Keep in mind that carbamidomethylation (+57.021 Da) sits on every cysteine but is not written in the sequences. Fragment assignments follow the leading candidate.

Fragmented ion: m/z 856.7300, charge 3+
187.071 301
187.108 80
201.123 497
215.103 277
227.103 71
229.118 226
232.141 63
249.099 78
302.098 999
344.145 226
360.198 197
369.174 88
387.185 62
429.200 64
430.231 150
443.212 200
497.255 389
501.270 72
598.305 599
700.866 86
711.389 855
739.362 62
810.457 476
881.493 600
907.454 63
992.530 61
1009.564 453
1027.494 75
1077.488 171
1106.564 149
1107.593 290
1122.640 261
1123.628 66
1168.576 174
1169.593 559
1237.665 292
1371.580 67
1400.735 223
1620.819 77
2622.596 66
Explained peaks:
232.141,y2 +GR
360.198,y3 +Q
497.255,y4 +H
598.305,y5 +T
711.389,y6 +L
810.457,y7 +V
881.493,y8 +A
1009.564,y9 +Q
1122.640,y10 +L
1237.665,y11 +D
1400.735,y12 +Y
700.866,y12^2+
1620.819,y14 +GY
187.071,b2 +AD
302.098,b3 +D
992.530,y9-17
201.123,int DI-28
229.118,int DI
344.145,int DDI
Putative peptide: ADDIGSNNCGYYDLQAVLTHQGR via the M+1 peak - weak; else ADDIGSN(deam)NCGYYDLQAVLTHQGR - very weak; else ADDIGSNN(deam)CGYYDLQAVLTHQGR - very weak
Protein match: Ubiquitin carboxyl-terminal hydrolase 14 (USP14, P54578)
Taxon: Homo sapiens
Precursor neutral mass: 2567.168 Da (M+1 peak)

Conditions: The sample was obtained from Homo sapiens. Sample conditions: material: colon mucosa biopsy (sigmoid); clinical group: ulcerative colitis (non-inflamed tissue); method: nanoLC C18, Q Exactive Plus, positive DDA, label-free. These are HCD spectra.